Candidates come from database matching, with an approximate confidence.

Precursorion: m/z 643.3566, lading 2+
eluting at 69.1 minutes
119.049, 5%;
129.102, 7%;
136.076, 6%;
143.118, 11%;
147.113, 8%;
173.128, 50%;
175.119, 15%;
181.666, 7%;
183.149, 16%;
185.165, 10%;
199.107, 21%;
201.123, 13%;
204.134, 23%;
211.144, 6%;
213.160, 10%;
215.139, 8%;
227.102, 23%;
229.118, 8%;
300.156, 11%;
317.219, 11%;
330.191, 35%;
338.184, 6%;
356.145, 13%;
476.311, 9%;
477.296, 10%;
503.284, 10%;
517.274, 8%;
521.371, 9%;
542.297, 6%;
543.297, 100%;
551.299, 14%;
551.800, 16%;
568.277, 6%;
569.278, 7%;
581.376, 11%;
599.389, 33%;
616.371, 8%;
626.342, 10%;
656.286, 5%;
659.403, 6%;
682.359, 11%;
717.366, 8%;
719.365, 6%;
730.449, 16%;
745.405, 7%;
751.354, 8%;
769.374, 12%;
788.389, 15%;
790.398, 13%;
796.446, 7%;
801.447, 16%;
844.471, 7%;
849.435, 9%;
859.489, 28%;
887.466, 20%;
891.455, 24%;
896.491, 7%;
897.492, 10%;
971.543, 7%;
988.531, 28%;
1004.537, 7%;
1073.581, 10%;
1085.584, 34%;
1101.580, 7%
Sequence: TVPEEAQTLIGK
Confidence in the match: firm, 99%
Modifications: none
Elemental formula: C56H96N14O20
Theoretical neutral mass: 1284.6925 Da
Precursor mass error: +4.8 ppm
Intensity explained: 38%
Protein: UPF0336 protein Rv0504c (Rv0504c, P9WFK3)
Residues: 2-13
Measured neutral mass: 1284.699 Da
Assignments:
| m/z | ion |
|---|---|
| 129.102 | y1-H2O |
| 147.113 | y1 |
| 173.128 | a2 |
| 201.123 | b2 |
| 204.134 | y2 |
| 317.219 | y3 |
| 356.145 | internal PEE |
| 543.297 | y10(2+) |
| 656.286 | internal PEEAQT |
| 659.403 | y6 |
| 730.449 | y7 |
| 859.489 | y8 |
| 988.531 | y9 |
| 1085.584 | y10 |

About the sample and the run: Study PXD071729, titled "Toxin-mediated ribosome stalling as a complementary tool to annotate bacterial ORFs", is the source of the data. Species of origin: Mycobacterium tuberculosis H37Rv. The protease used was trypsin. Mass spectrometer: Orbitrap Eclipse.